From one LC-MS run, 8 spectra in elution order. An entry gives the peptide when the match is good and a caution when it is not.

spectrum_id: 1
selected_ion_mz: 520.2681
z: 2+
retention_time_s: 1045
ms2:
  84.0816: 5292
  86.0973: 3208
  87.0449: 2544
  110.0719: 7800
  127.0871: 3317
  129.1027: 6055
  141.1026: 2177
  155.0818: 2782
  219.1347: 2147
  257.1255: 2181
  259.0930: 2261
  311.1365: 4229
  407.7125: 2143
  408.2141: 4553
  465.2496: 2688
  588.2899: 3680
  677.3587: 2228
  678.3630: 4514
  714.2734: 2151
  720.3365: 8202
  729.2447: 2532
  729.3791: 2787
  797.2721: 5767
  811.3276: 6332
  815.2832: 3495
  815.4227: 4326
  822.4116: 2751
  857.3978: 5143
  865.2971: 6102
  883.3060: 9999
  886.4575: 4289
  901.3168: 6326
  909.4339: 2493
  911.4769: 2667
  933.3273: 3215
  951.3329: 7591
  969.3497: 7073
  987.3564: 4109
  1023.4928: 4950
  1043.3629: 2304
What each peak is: 219.1347 -> y2, 677.3587 -> y7, 407.7125 -> y8^2+, 155.0818 -> b2, 127.0871 -> a2, 86.0973 -> Imm-L/I, 110.0719 -> Imm-H
Rank 1: GPAHGRSASSL (prob. 65%)

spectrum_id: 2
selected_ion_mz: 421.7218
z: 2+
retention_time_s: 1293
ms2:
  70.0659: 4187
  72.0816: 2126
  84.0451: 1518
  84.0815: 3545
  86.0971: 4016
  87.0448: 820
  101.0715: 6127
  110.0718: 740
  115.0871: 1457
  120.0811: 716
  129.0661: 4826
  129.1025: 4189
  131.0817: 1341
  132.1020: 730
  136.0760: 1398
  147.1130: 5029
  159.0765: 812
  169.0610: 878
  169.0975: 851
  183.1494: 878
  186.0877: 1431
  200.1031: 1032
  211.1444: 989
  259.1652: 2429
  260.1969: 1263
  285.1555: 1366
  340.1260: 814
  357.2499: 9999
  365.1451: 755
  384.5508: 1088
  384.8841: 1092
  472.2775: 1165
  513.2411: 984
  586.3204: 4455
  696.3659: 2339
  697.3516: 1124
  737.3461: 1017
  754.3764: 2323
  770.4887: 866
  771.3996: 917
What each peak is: 147.1130 -> y1, 260.1969 -> y2, 357.2499 -> y3, 472.2775 -> y4, 586.3204 -> y5, 771.3996 -> y7, 129.0661 -> b2, 129.1025 -> y1-H2O, 696.3659 -> y6-H2O, 697.3516 -> y6-NH3, 754.3764 -> y7-NH3, 101.0715 -> a2, 183.1494 -> PL-CO internal, 186.0877 -> GQ internal, 211.1444 -> PL internal, 70.0659 -> Imm-P, 84.0451 -> Imm-Q-NH3, 84.0815 -> Imm-K-NH3, 86.0971 -> Imm-L/I
Rank 1: AGQNDPLK (prob. 99%)
Protein: Microtubule-associated protein 4 (MAP4, P27816); Taxon: Homo sapiens; Order taken from the database: none

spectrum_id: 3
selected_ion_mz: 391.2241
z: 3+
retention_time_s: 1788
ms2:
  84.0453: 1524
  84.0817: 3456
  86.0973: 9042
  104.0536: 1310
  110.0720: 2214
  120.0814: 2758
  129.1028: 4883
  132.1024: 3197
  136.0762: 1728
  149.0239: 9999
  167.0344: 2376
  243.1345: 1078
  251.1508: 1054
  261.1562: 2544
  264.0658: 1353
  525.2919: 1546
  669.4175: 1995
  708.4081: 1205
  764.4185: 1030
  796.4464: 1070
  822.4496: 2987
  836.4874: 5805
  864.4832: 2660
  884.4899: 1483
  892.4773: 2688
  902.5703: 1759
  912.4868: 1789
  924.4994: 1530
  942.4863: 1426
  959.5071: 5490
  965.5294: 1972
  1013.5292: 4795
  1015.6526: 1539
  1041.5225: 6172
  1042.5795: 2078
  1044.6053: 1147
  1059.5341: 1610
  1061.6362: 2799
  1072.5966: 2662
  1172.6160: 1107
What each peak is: 708.4081 -> y5, 822.4496 -> y6, 959.5071 -> y7, 1072.5966 -> y8, 942.4863 -> y7-NH3, 84.0453 -> Imm-E-H2O, 84.0817 -> Imm-K-NH3, 86.0973 -> Imm-L/I, 110.0720 -> Imm-H, 136.0762 -> Imm-Y
Rank 1: VLHNLKERY (prob. 70%)

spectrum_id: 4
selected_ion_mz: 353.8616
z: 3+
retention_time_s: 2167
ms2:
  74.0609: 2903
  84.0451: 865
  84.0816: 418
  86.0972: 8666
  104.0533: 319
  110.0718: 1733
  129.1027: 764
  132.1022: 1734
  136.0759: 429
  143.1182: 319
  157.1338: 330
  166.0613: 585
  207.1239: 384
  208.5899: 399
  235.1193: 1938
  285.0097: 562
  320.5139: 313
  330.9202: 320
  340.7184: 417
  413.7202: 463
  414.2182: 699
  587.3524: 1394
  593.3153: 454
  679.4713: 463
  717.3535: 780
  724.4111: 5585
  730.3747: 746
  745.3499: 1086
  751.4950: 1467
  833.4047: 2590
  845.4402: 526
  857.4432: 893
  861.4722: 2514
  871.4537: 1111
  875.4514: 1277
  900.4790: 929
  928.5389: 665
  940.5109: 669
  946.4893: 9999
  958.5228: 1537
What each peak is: 861.4722 -> y8, 958.5228 -> y9, 940.5109 -> b9, 730.3747 -> y7-H2O, 74.0609 -> a1, 84.0451 -> Imm-Q-NH3, 86.0972 -> Imm-L/I
Rank 1: TPITQQASLT (prob. 25%)

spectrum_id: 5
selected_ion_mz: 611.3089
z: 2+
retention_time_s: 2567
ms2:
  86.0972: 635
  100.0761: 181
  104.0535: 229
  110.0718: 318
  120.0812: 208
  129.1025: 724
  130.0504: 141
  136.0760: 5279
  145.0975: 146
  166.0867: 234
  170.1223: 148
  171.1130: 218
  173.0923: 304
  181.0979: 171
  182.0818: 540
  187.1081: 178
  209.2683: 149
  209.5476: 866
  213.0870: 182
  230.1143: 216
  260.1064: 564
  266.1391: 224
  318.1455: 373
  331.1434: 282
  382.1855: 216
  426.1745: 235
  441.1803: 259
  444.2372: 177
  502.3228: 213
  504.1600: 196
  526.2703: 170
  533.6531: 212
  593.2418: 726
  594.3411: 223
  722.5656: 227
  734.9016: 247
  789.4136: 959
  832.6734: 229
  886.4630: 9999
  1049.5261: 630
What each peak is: -
Rank 1: no confident match

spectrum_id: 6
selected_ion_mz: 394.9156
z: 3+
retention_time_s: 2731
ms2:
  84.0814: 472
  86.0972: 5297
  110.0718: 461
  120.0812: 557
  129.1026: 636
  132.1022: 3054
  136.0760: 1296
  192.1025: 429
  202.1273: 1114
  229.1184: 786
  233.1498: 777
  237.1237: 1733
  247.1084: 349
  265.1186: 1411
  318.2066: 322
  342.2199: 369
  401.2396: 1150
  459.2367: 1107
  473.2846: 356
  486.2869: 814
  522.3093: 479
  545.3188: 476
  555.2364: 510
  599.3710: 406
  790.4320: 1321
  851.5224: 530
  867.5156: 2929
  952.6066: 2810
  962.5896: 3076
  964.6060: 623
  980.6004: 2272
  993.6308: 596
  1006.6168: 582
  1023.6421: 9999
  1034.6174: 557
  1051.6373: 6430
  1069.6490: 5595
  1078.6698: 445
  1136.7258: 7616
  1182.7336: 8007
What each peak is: 132.1022 -> y1, 1069.6490 -> y10, 851.5224 -> b8, 964.6060 -> b9, 1051.6373 -> b10, 1034.6174 -> b10-NH3, 1023.6421 -> a10, 1182.7336 -> p, 86.0972 -> Imm-L/I
Rank 1: LPGRLSRALSL (prob. 35%); else AQRRELILAI (prob. 10%)

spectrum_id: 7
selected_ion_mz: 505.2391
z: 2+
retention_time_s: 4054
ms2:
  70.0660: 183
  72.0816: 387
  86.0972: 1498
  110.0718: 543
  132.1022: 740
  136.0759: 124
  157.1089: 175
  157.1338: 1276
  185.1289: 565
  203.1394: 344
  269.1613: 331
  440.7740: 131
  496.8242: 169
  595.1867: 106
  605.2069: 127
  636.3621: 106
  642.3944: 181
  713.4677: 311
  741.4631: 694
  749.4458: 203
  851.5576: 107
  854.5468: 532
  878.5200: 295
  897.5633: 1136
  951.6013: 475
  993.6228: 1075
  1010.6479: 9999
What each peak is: -
Rank 1: unknown

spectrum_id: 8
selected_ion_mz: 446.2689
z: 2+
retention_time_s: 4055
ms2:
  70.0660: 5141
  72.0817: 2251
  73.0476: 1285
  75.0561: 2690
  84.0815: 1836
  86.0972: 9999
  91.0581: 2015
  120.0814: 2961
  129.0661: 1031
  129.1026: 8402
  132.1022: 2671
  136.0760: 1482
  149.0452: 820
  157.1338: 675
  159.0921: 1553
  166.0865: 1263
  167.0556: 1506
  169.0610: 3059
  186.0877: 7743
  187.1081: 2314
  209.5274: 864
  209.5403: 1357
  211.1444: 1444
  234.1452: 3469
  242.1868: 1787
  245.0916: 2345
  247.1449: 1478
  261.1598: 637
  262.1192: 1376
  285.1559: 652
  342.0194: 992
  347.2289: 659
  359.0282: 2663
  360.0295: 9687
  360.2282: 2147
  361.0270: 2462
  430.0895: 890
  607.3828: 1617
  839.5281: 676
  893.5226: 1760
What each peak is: 234.1452 -> y2, 347.2289 -> y3, 607.3828 -> y5, 186.0877 -> b2, 285.1559 -> b3, 169.0610 -> b2-NH3, 360.2282 -> VFL internal, 72.0817 -> Imm-V, 84.0815 -> Imm-K-NH3, 86.0972 -> Imm-L/I, 120.0814 -> Imm-F
Rank 1: GQVFLLKS (prob. 60%)

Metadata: The sample analysed here came from Homo sapiens. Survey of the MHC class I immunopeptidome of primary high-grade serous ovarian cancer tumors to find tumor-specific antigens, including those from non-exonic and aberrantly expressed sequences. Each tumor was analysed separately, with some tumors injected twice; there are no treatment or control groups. Sample conditions: material: ovarian tumor tissue; clinical group: high-grade serous ovarian carcinoma; extract: MHC class I immunoprecipitated peptides (W6/32). These are peptides measured without any protease digest. The instrument was Q Exactive HF.